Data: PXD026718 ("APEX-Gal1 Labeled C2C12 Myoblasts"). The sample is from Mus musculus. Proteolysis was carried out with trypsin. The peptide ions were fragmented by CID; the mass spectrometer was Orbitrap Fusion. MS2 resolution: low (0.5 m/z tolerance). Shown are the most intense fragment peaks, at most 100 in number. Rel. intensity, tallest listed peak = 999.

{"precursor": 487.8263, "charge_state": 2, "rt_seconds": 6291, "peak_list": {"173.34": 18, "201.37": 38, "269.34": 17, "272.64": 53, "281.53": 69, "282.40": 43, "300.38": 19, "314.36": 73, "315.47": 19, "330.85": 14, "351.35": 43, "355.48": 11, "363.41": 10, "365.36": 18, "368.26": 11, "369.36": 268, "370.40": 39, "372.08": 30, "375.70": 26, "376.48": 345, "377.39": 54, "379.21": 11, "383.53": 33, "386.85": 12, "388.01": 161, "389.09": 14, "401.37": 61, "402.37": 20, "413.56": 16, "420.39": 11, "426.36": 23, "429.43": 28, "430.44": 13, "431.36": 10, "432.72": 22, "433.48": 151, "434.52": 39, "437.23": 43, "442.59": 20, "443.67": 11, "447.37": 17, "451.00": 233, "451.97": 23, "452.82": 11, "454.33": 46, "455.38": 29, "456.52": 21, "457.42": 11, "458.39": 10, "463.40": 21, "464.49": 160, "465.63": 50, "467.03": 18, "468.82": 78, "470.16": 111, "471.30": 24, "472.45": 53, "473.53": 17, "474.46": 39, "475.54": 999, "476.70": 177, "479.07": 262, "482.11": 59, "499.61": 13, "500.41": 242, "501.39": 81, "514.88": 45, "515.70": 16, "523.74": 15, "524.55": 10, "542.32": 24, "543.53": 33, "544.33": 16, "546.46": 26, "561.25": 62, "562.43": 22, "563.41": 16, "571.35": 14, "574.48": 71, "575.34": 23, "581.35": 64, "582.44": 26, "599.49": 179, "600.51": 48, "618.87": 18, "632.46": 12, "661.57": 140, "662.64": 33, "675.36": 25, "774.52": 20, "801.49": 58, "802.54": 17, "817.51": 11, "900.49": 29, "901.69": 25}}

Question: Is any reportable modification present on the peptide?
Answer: Yes, as follows: a TMT 6/10/11-plex tag on K7.

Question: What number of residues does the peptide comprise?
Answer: Length: 7 residues.

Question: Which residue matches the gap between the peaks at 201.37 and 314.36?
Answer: A residue mass of 113.08, that of leucine or isoleucine (L/I), matches the observed gap of 112.99.

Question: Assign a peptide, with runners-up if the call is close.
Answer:
  SLLSVVK[TMT6plex] - strong

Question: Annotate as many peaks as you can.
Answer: 376.48 y1, 475.54 y2, 574.48 y3, 661.57 y4, 388.01 y5^2, 201.37 b2, 314.36 b3, 401.37 b4, 500.41 b5, 599.49 b6, 472.45 a5, 479.07 precursor-H2O^2, 377.39 y1 13C, 402.37 b4 13C, 476.70 y2 13C, 501.39 b5 13C, 575.34 y3 13C, 600.51 b6 13C, 662.64 y4 13C

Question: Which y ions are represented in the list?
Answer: y1, y2, y3, y4 and y5.

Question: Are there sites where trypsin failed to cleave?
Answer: No missed sites.

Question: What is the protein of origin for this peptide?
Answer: Interferon gamma receptor 1 (Ifngr1, P15261), residues 293 to 299.

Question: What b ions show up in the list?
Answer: b2, b3, b4, b5 and b6.